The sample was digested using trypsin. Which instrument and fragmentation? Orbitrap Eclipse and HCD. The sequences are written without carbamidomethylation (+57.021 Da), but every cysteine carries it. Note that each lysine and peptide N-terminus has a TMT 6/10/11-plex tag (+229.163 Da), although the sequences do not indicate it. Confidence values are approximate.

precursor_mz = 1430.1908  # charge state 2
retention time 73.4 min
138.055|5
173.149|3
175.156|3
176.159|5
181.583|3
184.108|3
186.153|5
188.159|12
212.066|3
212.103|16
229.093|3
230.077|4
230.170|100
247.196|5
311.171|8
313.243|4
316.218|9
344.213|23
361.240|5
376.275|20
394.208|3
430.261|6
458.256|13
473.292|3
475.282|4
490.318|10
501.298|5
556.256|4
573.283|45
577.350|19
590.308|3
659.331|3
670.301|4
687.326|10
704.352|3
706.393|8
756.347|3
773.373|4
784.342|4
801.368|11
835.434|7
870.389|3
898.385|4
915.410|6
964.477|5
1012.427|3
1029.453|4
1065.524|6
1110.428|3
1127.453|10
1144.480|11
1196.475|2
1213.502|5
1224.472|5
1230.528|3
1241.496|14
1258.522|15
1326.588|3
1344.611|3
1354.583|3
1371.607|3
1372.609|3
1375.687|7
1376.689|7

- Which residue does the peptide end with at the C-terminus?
  K, that is, lysine.

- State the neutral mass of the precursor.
  2858.367 Da, i.e. (m/z − 1.00728) × 2.

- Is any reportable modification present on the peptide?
  None.

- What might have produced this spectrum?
  NNDNNNNDNILPNVTEEESNK
Match confidence: confident, 99%
Other candidates: -

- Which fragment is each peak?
  int. PN-CO at 184.108 | int. PN at 212.103 | int. NN at 229.093 | int. ND at 230.077 | tag ion at 230.170 | int. PNV at 311.171 | a1 at 316.218 | b1 at 344.213 | y1 at 376.275 | a2 at 430.261 | b2 at 458.256 | y2-NH3 at 473.292 | y2 at 490.318 | b3-NH3 at 556.256 | b3 at 573.283 | y3 at 577.350 | a4 at 659.331 | b4-NH3 at 670.301 | b4 at 687.326 | y4 at 706.393 | a5 at 773.373 | b5-NH3 at 784.342 | b5 at 801.368 | y5 at 835.434 | b6-NH3 at 898.385 | b6 at 915.410 | y6 at 964.477 | b7-NH3 at 1012.427 | b7 at 1029.453 | y7 at 1065.524 | b8-NH3 at 1127.453 | b8 at 1144.480 | a9 at 1230.528 | b9-NH3 at 1241.496 | b9 at 1258.522 | b10-NH3 at 1354.583 | b10 at 1371.607 | b10+i at 1372.609 | y10 at 1375.687 | y10+i at 1376.689

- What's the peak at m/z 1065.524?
  Ion: y7. m/z: 1065.524. Corresponds to the last 7 residues (TEEESNK), charge 1+.